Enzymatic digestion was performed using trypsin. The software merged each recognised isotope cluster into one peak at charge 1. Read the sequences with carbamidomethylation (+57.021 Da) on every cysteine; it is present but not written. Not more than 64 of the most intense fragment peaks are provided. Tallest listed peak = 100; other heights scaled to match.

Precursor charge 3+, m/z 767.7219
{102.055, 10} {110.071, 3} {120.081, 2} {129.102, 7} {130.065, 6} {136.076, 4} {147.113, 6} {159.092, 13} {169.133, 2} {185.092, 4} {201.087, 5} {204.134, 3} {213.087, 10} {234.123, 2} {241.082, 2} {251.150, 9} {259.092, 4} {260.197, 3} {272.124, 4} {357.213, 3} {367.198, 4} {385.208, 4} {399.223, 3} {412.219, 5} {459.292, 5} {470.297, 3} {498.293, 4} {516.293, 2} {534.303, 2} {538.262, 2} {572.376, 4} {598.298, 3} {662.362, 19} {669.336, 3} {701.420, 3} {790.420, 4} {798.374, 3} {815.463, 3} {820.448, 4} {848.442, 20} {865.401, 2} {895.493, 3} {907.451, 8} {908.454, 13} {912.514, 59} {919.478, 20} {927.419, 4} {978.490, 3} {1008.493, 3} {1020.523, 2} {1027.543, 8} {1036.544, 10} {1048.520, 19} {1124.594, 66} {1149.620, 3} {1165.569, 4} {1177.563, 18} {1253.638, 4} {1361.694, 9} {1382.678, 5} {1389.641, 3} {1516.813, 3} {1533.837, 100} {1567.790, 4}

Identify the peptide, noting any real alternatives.
* LHPSVQWAEEPDPNELAQIK: 0.99

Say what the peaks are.
102.06 [immonium E] | 110.07 [immonium H] | 129.10 [y1-H2O] | 147.11 [y1] | 159.09 [immonium W] | 185.09 [internal PS] | 201.09 [internal AE] | 213.09 [internal PD] | 241.08 [internal EE-H2O] | 251.15 [b2] | 259.09 [internal EE] | 260.20 [y2] | 412.22 [internal PSVQ] | 459.29 [y4] | 516.29 [b5-H2O] | 534.30 [b5] | 572.38 [y5] | 598.30 [internal PSVQW] | 662.36 [b6] | 669.34 [internal PSVQWA] | 701.42 [y6] | 815.46 [y7] | 820.45 [a7] | 848.44 [b7] | 865.40 [b15^2] | 895.49 [y8-NH3] | 912.51 [y8] | 919.48 [b8] | 1020.52 [a9] | 1027.54 [y9] | 1048.52 [b9] | 1124.59 [y10] | 1177.56 [b10] | 1253.64 [y11] | 1382.68 [y12] | 1389.64 [b12]

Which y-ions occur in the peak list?
y1, y2, y4, y5, y6, y7, y8, y9, y10, y11 and y12.

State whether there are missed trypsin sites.
Missed sites: 0.

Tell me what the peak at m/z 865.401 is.
The signal at m/z 865.401 is annotated b15^2: the first 15 residues (LHPSVQWAEEPDPNE), charge 2+.